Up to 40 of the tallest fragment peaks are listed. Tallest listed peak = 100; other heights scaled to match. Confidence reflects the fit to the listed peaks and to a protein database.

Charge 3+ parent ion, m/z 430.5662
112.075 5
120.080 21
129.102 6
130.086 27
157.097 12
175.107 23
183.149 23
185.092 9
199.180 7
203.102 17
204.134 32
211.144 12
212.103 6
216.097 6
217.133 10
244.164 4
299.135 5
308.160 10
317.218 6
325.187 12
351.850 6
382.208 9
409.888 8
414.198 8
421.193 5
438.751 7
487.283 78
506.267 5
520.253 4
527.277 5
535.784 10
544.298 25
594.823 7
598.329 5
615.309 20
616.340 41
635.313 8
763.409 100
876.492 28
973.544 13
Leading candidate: TTNPLFESRPK
Reliability: 0.99
Also possible: none found
Modified residues: none | Calculated monoisotopic mass: 1288.6776 Da | Precursor mass error: -0.6 ppm | Share of listed intensity explained: 67% | Bonds covered: 7 of 10 | Measured neutral mass: 1288.677 Da | Order taken from the database: E7-R9, P10-K11
Identified fragments: 244.164 [y2] | 616.340 [y5] | 763.409 [y6] | 382.208 [y6^2+] | 876.492 [y7] | 438.751 [y7^2+] | 973.544 [y8] | 325.187 [y8^3+] | 544.298 [y9^2+] | 594.823 [y10^2+] | 203.102 [b2] | 414.198 [b4] | 527.277 [b5] | 129.102 [y1-18] | 130.086 [y1-17] | 598.329 [y5-18] | 535.784 [y9-17^2+] | 185.092 [b2-18] | 299.135 [b3-18] | 175.107 [a2] | 183.149 [internal-PL-28] | 211.144 [internal-PL] | 212.103 [internal-NP] | 216.097 [internal-TN] | 520.253 [internal-FESR] | 120.080 [immonium F]

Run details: The study covers Yarrowia lipolytica and Rhodotorula toruloides. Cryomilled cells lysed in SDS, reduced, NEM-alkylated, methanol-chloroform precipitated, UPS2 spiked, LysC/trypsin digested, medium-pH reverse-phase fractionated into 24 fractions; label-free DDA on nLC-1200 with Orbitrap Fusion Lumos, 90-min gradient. Proteolysis: trypsin. For these spectra the fragmentation method was HCD.